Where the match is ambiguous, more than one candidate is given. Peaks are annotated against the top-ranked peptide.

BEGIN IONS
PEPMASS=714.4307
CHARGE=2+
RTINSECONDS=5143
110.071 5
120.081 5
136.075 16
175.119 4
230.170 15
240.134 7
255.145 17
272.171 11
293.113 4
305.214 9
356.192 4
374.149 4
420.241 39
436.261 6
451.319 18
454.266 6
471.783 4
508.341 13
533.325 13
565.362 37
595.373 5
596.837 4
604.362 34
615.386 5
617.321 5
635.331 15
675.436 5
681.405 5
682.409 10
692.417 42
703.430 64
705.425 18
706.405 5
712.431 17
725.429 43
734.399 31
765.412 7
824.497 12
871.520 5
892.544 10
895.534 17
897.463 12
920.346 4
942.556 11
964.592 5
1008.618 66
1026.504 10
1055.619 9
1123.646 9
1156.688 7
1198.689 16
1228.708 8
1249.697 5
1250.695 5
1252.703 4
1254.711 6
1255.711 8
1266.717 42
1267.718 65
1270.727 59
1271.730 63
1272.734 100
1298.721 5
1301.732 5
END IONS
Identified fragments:
y1 +R: 175.119
y2 +P: 272.171
y7: 725.429
y8 +V: 824.497
y9 +A: 895.534
y10 +L: 1008.618
b1 +[+304.2071]-D: 420.241
b2 +L: 533.325
b3 +A: 604.362
b4 +V: 703.430
b6 +PA: 871.520
b7 +A: 942.556
b9 +LT: 1156.688
y2-NH3: 255.145
y3-NH3: 356.192
a4: 675.436
prec-H2O 2+: 705.425
int PAA: 240.134
int PAALT: 454.266
intact tag: 305.214
ID: [+304.2071]-DLAVPAALTPR [very strong, 99%]
Modified residues: a TMTpro tag on the N-terminus
Monoisotopic mass: 1426.8469 Da
Mass error: -0.0 ppm
Cleavages seen: 8 of 10
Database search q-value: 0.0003
From protein: Nuclear pore membrane glycoprotein 210 (NUP210, Q8TEM1)
Species: Homo sapiens

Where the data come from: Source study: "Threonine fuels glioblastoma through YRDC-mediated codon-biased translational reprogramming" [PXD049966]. Sample origin: Homo sapiens. Proteins were subjected to digestion with trypsin. Fragment spectra were generated by HCD and measured on Orbitrap Fusion Lumos.